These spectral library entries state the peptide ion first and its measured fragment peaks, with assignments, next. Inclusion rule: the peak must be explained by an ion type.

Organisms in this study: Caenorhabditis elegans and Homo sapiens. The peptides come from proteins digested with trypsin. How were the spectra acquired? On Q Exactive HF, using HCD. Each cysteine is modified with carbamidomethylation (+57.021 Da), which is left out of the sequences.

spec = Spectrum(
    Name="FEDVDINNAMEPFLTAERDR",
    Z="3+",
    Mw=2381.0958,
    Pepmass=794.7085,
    ms2={
    175.119: (43, "y1"),
    187.108: (21, "internal-DV-CO"),
    201.123: (14, "internal-DI-CO"),
    215.103: (12, "internal-DV"),
    228.134: (18, "internal-IN"),
    229.093: (13, "internal-NN"),
    229.119: (9, "internal-DI"),
    245.076: (12, "internal-ED"),
    249.123: (100, "a2"),
    277.118: (66, "b2"),
    300.130: (19, "internal-NNA"),
    330.129: (21, "internal-DVD"),
    392.145: (90, "b3"),
    552.794: (53, "y9++"),
    606.238: (9, "b5"),
    617.314: (9, "y10++"),
    682.836: (18, "y11++"),
    718.354: (26, "y12++"),
    730.351: (10, "y6-NH3"),
    775.376: (27, "y13++"),
    823.885: (17, "y14-NH3++"),
    832.397: (76, "y14++"),
    880.425: (10, "y15-NH3++"),
    888.939: (72, "y15++"),
    937.937: (12, "y16-NH3++"),
    946.454: (81, "y16++"),
    995.987: (31, "y17++"),
    1044.993: (12, "y18-NH3++"),
    1053.501: (55, "y18++"),
    1087.556: (29, "y9-NH3"),
    1104.581: (19, "y9"),
    1118.024: (9, "y19++"),
    1216.597: (9, "y10-NH3"),
    1347.633: (8, "y11-NH3")
}
)
Confidence in the match: high